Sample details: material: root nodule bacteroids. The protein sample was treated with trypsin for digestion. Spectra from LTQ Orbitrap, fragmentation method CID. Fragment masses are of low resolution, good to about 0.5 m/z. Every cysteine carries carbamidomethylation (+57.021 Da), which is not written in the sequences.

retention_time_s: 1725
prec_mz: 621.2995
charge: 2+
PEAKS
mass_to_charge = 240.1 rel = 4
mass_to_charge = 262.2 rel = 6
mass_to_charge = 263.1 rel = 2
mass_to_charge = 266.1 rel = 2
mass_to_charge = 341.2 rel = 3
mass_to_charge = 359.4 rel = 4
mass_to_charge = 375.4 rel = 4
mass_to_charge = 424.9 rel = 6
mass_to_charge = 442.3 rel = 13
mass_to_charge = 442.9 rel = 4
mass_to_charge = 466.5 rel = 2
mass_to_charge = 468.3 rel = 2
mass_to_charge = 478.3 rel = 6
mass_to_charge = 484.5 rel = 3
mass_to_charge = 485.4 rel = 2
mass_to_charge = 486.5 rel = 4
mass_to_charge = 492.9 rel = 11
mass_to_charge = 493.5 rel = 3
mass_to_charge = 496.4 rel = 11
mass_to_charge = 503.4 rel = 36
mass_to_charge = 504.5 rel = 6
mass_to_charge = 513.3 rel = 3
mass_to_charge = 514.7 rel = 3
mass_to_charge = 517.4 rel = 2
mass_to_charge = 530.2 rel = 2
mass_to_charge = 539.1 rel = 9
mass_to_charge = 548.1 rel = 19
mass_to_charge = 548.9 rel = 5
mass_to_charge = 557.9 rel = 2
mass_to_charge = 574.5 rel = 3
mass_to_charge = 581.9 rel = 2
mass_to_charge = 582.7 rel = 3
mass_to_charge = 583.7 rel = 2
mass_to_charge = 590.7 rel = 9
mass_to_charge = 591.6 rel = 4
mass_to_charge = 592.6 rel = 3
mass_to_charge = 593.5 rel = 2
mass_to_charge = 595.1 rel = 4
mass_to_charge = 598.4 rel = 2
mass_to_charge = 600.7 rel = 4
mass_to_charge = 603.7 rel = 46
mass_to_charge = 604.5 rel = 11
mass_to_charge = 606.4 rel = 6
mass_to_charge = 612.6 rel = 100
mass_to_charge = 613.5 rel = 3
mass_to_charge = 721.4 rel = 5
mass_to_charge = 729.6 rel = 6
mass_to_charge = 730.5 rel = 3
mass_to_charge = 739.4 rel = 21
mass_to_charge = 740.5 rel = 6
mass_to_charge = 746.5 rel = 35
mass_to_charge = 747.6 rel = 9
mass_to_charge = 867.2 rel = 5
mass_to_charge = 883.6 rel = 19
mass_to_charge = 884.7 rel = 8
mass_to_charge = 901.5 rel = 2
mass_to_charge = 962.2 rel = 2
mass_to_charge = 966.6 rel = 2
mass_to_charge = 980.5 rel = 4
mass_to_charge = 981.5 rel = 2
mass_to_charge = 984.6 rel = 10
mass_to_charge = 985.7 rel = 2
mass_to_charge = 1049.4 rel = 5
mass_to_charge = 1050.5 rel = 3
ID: (ac)-SQTHQDQLSR
Estimated probability: 0.99
Other candidates: none found
Mods: acetylation on the N-terminus
Error: +3.9 ppm
Cleavages seen: 6 of 9
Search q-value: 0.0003
Neutral mass: 1240.584 Da
Annotation: 240.1 = b2-H2O; 262.2 = y2; 341.2 = b3-H2O; 359.4 = b3; 375.4 = y3; 442.3 = y7++; 478.3 = b4-H2O; 492.9 = y8++; 496.4 = b4; 503.4 = y4; 504.5 = y4 M+1; 548.1 = y9-H2O++; 606.4 = b5-H2O; 612.6 = parent-H2O++; 721.4 = b6-H2O; 739.4 = b6; 740.5 = b6 M+1; 746.5 = y6; 747.6 = y6 M+1; 883.6 = y7; 884.7 = y7 M+1; 966.6 = y8-H2O; 980.5 = b8; 981.5 = b8 M+1; 984.6 = y8; 985.7 = y8 M+1; 1049.4 = b9-H2O